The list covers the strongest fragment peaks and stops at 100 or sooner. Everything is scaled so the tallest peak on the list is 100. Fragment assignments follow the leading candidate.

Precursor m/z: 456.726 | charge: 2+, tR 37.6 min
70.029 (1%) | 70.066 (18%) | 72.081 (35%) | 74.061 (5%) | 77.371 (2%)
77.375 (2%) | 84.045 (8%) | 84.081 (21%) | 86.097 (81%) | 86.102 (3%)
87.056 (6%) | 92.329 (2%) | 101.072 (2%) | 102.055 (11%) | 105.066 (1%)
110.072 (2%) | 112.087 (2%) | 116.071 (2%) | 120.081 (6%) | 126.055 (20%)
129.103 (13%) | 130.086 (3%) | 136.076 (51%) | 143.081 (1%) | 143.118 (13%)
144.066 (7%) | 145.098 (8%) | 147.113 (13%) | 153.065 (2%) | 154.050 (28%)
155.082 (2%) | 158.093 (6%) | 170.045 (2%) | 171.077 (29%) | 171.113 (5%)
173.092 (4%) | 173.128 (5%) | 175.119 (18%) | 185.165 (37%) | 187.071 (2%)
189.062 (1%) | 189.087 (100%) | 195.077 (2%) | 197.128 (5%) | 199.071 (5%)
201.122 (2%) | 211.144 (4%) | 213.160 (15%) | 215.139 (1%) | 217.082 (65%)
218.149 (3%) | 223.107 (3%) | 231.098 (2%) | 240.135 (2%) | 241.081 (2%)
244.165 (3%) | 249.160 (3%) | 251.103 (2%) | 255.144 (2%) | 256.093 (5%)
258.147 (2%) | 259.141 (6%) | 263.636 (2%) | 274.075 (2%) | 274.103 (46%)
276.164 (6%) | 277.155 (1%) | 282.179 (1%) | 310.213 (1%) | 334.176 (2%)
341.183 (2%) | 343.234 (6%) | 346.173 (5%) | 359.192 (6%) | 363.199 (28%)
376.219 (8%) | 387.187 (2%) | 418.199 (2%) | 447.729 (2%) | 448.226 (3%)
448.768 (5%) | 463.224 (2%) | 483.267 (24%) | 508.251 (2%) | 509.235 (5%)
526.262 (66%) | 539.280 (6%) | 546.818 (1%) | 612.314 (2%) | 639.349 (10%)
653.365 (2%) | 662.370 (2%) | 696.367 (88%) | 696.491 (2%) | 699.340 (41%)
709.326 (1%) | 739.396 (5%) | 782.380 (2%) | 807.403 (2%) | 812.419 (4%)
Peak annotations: 175.119: y_1+; 276.164: y_2+; 363.199: y_3+; 526.262: y_4+; 263.636: y_4++; 639.349: y_5+; 696.367: y_6+; 217.082: b_2+; 274.103: b_3+; 387.187: b_4+; 158.093: y_1-NH3+; 259.141: y_2-NH3+; 346.173: y_3-NH3+; 508.251: y_4-H2O+; 509.235: y_4-NH3+; 807.403: y_7-H2O+; 199.071: b_2-H2O+; 256.093: b_3-H2O+; 189.087: a_2+; 359.192: a_4+; 143.118: int(GL-CO); 171.113: int(GL); 187.071: int(EG); 223.107: int(YS-CO); 249.160: int(LY-CO); 251.103: int(YS); 277.155: int(LY); 334.176: int(GLY); 74.061: Imm-T; 84.045: Imm-E-H2O; 86.097: Imm-L/I; 102.055: Imm-E; 112.087: Imm-R-NH3; 136.076: Imm-Y
Interpretation: SEGLYSTR
ID confidence: very high, 99%
Competing matches: none
Formula: C38H61N11O15
Theoretical neutral mass: 911.4349 Da
Explained intensity: 60%
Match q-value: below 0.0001
Organism: Mus musculus

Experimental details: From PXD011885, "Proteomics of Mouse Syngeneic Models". The sample is from Mus musculus. Sample conditions: strain: 4T1; tumor type: breast cancer; extract: membrane-enriched fraction. Digestion was done with trypsin. Fragmentation: HCD; instrument: Q Exactive.